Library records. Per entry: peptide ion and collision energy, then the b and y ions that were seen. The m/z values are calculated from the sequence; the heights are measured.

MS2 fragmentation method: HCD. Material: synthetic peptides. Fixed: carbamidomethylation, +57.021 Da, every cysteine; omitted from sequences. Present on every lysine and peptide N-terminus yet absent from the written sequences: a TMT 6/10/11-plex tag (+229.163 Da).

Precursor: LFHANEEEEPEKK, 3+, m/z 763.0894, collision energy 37
314.194	16 "b3++"
343.254	70 "b1"
349.713	8 "b4++"
367.270	21 "y2++"
376.276	31 "y1"
406.734	20 "b5++"
431.792	2 "y3++"
471.256	20 "b6++"
480.318	100 "y4++"
490.323	65 "b2"
544.839	22 "y5++"
600.298	15 "b8++"
609.361	14 "y6++"
627.382	46 "b3"
664.820	5 "b9++"
673.882	14 "y7++"
698.419	24 "b4"
733.534	13 "y2"
738.403	7 "y8++"
795.425	22 "y9++"
812.462	14 "b5"
830.943	41 "y10++"
862.576	5 "y3"
899.473	31 "y11++"
941.504	11 "b6"
956.496	8 "b12++"
959.629	59 "y4"
973.007	22 "y12++"
1070.547	12 "b7"
1088.672	13 "y5"
1199.589	15 "b8"
1217.714	9 "y6"
1328.632	21 "b9"
1346.757	6 "y7"
1475.799	4 "y8"
1554.727	4 "b11"
1589.842	6 "y9"
1660.879	5 "y10"

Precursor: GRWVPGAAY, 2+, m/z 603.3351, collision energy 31
182.081	41 "y1"
253.118	25 "y2"
324.155	2 "y3"
364.724	19 "b4++"
381.177	1 "y4"
413.250	12 "b5++"
441.761	23 "b6++"
443.293	12 "b2"
477.280	83 "b7++"
478.230	63 "y5"
512.798	100 "b8++"
577.298	5 "y6"
629.372	10 "b3"
728.440	47 "b4"
882.515	11 "b6"
919.478	2 "y8"
953.552	34 "b7"
1024.589	17 "b8"

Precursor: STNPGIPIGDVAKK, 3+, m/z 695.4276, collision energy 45
317.202	24 "b1"
367.270	1 "y2++"
376.276	34 "y1"
402.789	4 "y3++"
418.250	25 "b2"
452.323	15 "y4++"
509.837	1 "y5++"
532.293	100 "b3"
538.347	5 "y6++"
594.889	3 "y7++"
629.346	12 "b4"
643.416	20 "y8++"
686.367	83 "b5"
733.534	10 "y2"
799.451	19 "b6"
804.571	11 "y3"
896.504	1 "b7"
903.639	10 "y4"
1009.588	1 "b8"
1018.666	2 "y5"
1075.688	10 "y6"
1181.636	2 "b10"
1188.772	3 "y7"
1285.824	12 "y8"
1398.908	1 "y9"

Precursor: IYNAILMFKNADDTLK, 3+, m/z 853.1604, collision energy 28
343.254	55 "b1"
376.276	28 "y1"
506.318	15 "b2"
590.407	84 "y3"
620.361	13 "b3"
681.903	21 "y8++"
691.398	16 "b4"
705.434	66 "y4"
776.970	34 "b9++"
804.482	24 "b5"
820.461	24 "y5"
820.958	31 "y10++"
833.991	25 "b10++"
869.510	19 "b11++"
877.500	27 "y11++"
891.498	10 "y6"
927.023	79 "b12++"
984.537	100 "b13++"
1026.582	15 "y14++"
1091.603	18 "b15++"
1108.114	49 "y15++"

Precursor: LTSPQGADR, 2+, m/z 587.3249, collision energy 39
175.119	100 "y1"
290.146	3 "y2"
343.254	22 "b1"
418.204	3 "y4"
444.302	17 "b2"
531.334	32 "b3"
643.316	12 "y6"
730.348	10 "y7"
756.445	9 "b5"
813.467	6 "b6"
831.396	29 "y8"
884.504	4 "b7"
999.531	21 "b8"

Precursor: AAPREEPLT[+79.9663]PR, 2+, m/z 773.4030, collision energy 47
175.119	67 "y1"
272.172	100 "y2"
301.207	43 "b1"
372.244	53 "b2"
442.245	8 "b6++"
469.297	4 "b3"
490.772	6 "b7++"
625.398	5 "b4"
754.441	6 "b5"
883.484	10 "b6"

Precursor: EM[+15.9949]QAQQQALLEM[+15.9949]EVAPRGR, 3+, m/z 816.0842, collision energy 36
175.119	29 "y1"
232.140	47 "y2"
243.151	41 "y4++"
278.669	35 "y5++"
328.204	88 "y6++"
359.213	59 "b1"
392.725	24 "y7++"
466.243	35 "y8++"
485.294	47 "y4"
506.248	18 "b2"
530.764	6 "y9++"
556.331	35 "y5"
587.306	12 "y10++"
634.307	53 "b3"
655.400	29 "y6"
705.344	82 "b4"
743.396	12 "y13++"
784.442	41 "y7"
833.402	100 "b5"
871.454	12 "y15++"
906.973	12 "y16++"
931.478	18 "y8"
961.461	59 "b6"
971.002	12 "y17++"
1044.520	24 "y18++"
1060.520	18 "y9"
1089.520	24 "b7"
1160.557	47 "b8"
1173.604	6 "y10"
1273.641	29 "b9"
1286.688	6 "y11"
1386.725	12 "b10"
1515.767	12 "b11"

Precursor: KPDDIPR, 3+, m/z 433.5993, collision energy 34
175.119	13 "y1"
272.172	9 "y2"
294.218	21 "b1++"
356.685	2 "y6++"
385.256	42 "y3"
400.258	22 "b3++"
457.771	100 "b4++"
500.283	17 "y4"
514.313	15 "b5++"
562.839	5 "b6++"
587.428	2 "b1"
615.310	2 "y5"
712.362	16 "y6"

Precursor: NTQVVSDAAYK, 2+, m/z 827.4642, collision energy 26
344.213	33 "b1"
376.276	56 "y1"
445.261	19 "b2"
539.339	34 "y2"
573.319	44 "b3"
610.376	18 "y3"
672.388	64 "b4"
681.413	100 "y4"
771.456	58 "b5"
796.440	21 "y5"
858.488	19 "b6"
883.472	61 "y6"
973.515	94 "b7"
982.541	66 "y7"
1044.552	21 "b8"
1081.609	36 "y8"
1115.589	31 "b9"
1209.668	22 "y9"
1278.653	26 "b10"
1310.715	20 "y10"

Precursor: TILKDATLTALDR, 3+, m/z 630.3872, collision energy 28
175.119	82 "y1"
331.218	6 "b1"
444.302	6 "b2"
457.826	9 "b4++"
515.339	100 "b5++"
550.858	12 "b6++"
557.386	3 "b3"
575.315	3 "y5"
601.381	18 "b7++"
657.924	15 "b8++"
708.447	9 "b9++"
723.430	9 "y11++"
743.966	15 "b10++"
800.508	6 "b11++"
858.021	62 "b12++"
860.484	18 "y8"

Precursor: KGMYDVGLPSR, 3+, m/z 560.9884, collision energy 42
175.119	54 "y1"
262.151	3 "y2"
294.218	6 "b1++"
322.728	9 "b2++"
359.204	17 "y3"
388.249	12 "b3++"
469.780	6 "b4++"
472.288	3 "y4"
527.294	100 "b5++"
529.309	16 "y5"
576.828	13 "b6++"
587.428	3 "b1"
605.339	43 "b7++"
628.378	51 "y6"
644.450	2 "b2"
661.881	2 "b8++"
743.405	6 "y7"
753.923	3 "b10++"
775.490	2 "b3"
906.468	4 "y8"
1037.508	1 "y9"
1053.580	7 "b5"
1094.530	8 "y10"
1209.670	4 "b7"

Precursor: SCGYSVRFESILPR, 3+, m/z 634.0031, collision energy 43
175.119	100 "y1"
272.172	58 "y2"
317.202	24 "b1"
385.256	15 "y3"
477.233	16 "b2"
498.340	9 "y4"
520.263	15 "b7++"
534.254	55 "b3"
585.372	48 "y5"
658.319	35 "b9++"
697.318	33 "b4"
701.835	67 "b10++"
712.388	9 "y12++"
714.414	29 "y6"
758.377	18 "b11++"
784.350	40 "b5"
792.404	7 "y13++"
861.483	35 "y7"
883.418	13 "b6"

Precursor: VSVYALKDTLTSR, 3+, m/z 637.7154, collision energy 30
175.119	17 "y1"
262.151	2 "y2"
329.239	19 "b1"
363.199	2 "y3"
416.271	5 "b2"
476.283	2 "y4"
515.339	7 "b3"
525.311	3 "y7++"
577.330	59 "y5"
581.853	4 "y8++"
610.394	14 "b7++"
617.372	9 "y9++"
667.908	100 "b8++"
678.402	5 "b4"
692.357	3 "y6"
698.904	7 "y10++"
718.432	10 "b9++"
748.438	6 "y11++"
749.440	7 "b5"
774.974	12 "b10++"
791.954	32 "y12++"
825.498	9 "b11++"
869.014	13 "b12++"

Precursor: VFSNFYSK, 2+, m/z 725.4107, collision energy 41
329.239	100 "b1"
376.276	43 "y1"
463.308	57 "y2"
476.307	43 "b2"
563.339	27 "b3"
626.371	35 "y3"
677.382	57 "b4"
773.440	20 "y4"
824.450	26 "b5"
887.482	10 "y5"
974.514	18 "y6"
987.514	10 "b6"
1074.546	4 "b7"
1121.583	19 "y7"